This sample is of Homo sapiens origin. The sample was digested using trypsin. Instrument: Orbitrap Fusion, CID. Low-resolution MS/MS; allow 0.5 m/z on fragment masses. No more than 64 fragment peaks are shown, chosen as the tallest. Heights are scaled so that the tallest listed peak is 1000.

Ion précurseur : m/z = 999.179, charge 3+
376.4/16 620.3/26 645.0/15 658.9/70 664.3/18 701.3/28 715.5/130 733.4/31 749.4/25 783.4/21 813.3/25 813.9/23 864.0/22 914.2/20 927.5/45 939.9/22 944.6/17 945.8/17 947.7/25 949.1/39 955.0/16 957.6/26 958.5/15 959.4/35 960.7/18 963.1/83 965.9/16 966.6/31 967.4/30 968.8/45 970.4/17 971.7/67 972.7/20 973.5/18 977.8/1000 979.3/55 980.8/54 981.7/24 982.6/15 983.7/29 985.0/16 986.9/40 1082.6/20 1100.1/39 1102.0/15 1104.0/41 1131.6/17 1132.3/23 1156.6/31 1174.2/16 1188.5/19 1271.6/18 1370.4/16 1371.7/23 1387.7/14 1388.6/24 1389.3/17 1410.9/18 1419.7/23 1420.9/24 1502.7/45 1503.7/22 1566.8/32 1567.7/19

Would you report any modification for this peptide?
Yes, it is modified: a TMT 6/10/11-plex tag on the N-terminus, carbamidomethylation on C1, a TMT 6/10/11-plex tag on K7, oxidation on M14 and carbamidomethylation on C17.

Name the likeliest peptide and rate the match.
(+229.16)-C(+57.02)TELPEK(+229.16)LPVTTEM(+15.99)VEC(+57.02)SLER - 99%

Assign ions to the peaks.
715.5,b8²⁺ or b4-H2O
658.9,b7²⁺
979.3,b13²⁺
959.4,b6
1566.8,y13
733.4,b4
620.3,b3
1132.3,y17²⁺
864.0,b11²⁺
1567.7,y13 13C

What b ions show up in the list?
b3, b4, b6, b7, b11 and b13.